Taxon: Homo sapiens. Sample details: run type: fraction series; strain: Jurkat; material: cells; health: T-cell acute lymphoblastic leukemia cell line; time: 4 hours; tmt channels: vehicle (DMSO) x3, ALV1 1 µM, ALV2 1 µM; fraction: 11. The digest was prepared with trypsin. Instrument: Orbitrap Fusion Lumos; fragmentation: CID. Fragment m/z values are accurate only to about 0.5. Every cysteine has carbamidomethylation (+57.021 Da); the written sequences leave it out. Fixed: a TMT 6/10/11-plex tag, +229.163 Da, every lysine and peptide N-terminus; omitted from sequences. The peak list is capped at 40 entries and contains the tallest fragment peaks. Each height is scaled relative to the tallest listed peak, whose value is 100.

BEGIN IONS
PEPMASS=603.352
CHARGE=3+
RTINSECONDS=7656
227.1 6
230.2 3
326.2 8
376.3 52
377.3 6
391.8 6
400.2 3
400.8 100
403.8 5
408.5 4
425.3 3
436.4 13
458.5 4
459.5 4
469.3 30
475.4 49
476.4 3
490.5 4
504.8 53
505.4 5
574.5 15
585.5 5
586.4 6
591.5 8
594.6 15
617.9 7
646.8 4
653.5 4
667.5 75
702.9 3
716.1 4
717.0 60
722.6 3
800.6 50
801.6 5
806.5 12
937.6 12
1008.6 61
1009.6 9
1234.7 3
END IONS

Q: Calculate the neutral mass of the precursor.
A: (m/z − 1.00728) × 3 = 1807.034 Da.

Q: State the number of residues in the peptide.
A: 13 residues.

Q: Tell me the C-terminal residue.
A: K, that is, lysine.

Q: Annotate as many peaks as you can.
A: 376.3 [y1], 377.3 [y1 iso1], 400.8 [y5^2+], 403.8 [b6^2+], 436.4 [y6^2+], 469.3 [b7^2+ or b3-18], 475.4 [y2], 476.4 [y2 iso1], 504.8 [b8^2+], 574.5 [y3], 586.4 [b4], 617.9 [b10^2+], 667.5 [b11^2+], 702.9 [y11-18^2+], 717.0 [b12^2+], 800.6 [y5], 801.6 [y5 iso1], 806.5 [b6], 937.6 [b7], 1008.6 [b8], 1009.6 [b8 iso1], 1234.7 [b10]

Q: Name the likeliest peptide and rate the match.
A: VGTVGYMAPEVVK
Conf.: 0.99
Other possibilities: nothing close

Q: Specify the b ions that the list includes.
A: b4, b6, b7, b8, b10, b11 and b12.

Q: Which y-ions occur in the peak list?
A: y1, y2, y3, y5 and y6.

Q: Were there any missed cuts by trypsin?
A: None were missed.

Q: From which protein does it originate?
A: G protein-coupled receptor kinase 6 (GRK6, P43250), residues 346 to 358.